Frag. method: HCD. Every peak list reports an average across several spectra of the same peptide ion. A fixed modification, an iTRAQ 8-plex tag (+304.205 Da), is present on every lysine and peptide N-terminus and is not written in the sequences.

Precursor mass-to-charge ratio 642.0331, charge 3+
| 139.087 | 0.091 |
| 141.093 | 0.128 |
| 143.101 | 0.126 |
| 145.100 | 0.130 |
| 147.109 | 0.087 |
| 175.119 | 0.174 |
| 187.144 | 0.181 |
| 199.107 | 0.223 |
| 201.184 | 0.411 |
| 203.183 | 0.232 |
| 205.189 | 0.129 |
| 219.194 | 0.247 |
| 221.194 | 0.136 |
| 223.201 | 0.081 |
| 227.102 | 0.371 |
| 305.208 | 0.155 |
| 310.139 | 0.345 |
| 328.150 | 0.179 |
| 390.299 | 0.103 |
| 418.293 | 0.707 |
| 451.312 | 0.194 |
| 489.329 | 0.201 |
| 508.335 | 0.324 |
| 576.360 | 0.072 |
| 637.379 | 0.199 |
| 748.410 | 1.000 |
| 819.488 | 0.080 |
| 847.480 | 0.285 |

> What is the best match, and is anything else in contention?
- IASGDVPETIEGK [high, 99%]

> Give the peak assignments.
199.11	PE-CO internal
227.10	PE internal
305.21	intact tag
310.14	PET-H2O internal
328.15	PET internal
390.30	a1
418.29	b1
451.31	y1
489.33	b2
508.34	y2
576.36	b3
637.38	y3
748.41	b5
819.49	a6
847.48	b6

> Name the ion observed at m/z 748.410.
The annotation at m/z 748.410 is b5, which stands for the first 5 residues (IASGD), charge 1+.